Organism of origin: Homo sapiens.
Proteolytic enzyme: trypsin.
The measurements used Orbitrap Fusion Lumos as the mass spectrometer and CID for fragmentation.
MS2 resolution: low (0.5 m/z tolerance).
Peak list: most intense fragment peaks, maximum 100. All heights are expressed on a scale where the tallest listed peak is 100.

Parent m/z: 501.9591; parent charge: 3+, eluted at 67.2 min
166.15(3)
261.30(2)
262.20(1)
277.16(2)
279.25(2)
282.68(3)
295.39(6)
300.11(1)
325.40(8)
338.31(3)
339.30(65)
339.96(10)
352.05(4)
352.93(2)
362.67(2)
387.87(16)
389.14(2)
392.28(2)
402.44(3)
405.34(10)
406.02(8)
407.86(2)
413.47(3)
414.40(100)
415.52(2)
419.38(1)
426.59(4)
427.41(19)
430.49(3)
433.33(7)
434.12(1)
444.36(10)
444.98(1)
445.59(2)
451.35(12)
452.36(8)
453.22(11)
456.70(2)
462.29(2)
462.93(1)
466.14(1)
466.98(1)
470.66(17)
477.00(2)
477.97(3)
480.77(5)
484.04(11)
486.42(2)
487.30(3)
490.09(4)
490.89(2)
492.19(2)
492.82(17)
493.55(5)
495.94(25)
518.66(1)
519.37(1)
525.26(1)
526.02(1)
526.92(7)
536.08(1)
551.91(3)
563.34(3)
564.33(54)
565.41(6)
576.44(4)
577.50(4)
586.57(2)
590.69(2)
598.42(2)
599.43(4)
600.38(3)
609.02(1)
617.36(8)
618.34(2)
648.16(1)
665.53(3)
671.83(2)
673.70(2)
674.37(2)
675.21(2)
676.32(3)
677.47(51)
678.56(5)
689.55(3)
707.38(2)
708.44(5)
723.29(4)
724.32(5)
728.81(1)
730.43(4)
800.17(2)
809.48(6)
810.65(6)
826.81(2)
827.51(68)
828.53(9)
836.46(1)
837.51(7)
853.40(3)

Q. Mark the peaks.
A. 617.36 (y5); 730.43 (y6); 827.51 (y7); 414.40 (y7++); 470.66 (y8++); 433.33 (b1); 564.33 (b2); 677.47 (b3); 339.30 (b3++); 387.87 (b4++); 444.36 (b5++); 405.34 (a1); 495.94 (precursor-H2O+++); 565.41 (b2 iso1); 618.34 (y5 iso1); 678.56 (b3 iso1); 828.53 (y7 iso1)

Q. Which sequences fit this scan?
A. [TMTpro]-QMLPLNTNIR (99%)

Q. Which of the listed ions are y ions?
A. y5, y6, y7 and y8.